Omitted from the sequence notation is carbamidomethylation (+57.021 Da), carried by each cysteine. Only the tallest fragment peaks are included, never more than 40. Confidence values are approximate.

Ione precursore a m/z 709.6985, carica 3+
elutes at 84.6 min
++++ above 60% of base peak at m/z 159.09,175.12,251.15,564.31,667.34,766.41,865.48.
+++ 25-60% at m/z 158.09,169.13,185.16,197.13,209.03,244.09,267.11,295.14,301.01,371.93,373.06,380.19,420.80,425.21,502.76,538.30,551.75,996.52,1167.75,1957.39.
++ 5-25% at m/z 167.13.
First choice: EHIALPVNEQMVVELYSR, secure, 99%
Chemical formula: C94H151N25O29S
Monoisotopic mass: 2126.0830 Da
Share of listed intensity explained: 56%
Bond coverage: 10 of 17
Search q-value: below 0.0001
Protein: Small ribosomal subunit protein uS4 (rpsD, A0A0K2G9P3)
Taxon: Nitrospira moscoviensis
Measured neutral mass: 2126.074 Da
Residues the ladder does not order: E1-H2, A4-L5, P6-Q10, Y16-S17
Peaks accounted for:
y1-17 158.09
y1 175.12
int(NE) 244.09
int(HI) 251.15
b2 267.11
b3 380.19
y3 425.21
y4 538.30
b5 564.31
y5 667.34
y6 766.41
y7 865.48
y8 996.52

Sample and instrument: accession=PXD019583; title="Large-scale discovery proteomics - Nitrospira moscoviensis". The sample material stems from Nitrospira moscoviensis. Digestion protease: trypsin. Note that the instrument was Q Exactive.